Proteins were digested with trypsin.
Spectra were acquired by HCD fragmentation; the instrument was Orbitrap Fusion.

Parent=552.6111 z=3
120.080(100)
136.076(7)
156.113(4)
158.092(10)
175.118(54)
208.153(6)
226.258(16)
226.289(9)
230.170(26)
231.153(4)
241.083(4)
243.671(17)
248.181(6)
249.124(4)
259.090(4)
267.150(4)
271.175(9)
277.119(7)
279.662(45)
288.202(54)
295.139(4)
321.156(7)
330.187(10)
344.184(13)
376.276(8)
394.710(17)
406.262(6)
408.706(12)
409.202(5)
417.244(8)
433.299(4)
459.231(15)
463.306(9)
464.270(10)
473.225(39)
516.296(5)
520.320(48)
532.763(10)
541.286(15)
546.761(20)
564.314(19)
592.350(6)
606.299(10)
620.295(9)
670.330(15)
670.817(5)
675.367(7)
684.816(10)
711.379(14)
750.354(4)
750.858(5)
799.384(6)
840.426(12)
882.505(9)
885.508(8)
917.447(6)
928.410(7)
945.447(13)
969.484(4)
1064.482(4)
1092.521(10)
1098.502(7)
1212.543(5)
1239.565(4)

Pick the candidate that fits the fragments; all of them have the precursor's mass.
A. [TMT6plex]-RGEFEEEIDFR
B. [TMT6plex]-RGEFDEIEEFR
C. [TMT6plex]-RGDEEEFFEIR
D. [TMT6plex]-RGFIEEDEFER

Choice C, [TMT6plex]-RGDEEEFFEIR.

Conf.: firm
What each peak is:
120.080: immonium F
158.092: y1-NH3
175.118: y1
230.170: cleaved tag
241.083: int. EE-H2O
249.124: int. EF-CO
259.090: int. EE
271.175: y2-NH3
277.119: int. EF
279.662: b3 2+
288.202: y2
344.184: b4 2+
408.706: b5 2+
417.244: y3
473.225: b6 2+
541.286: b3-NH3
546.761: b7 2+
564.314: y4
620.295: b8 2+
670.330: b4-NH3
684.816: b9 2+
711.379: y5
799.384: b5-NH3
840.426: y6
917.447: a6
928.410: b6-NH3
945.447: b6
1092.521: b7
1098.502: y8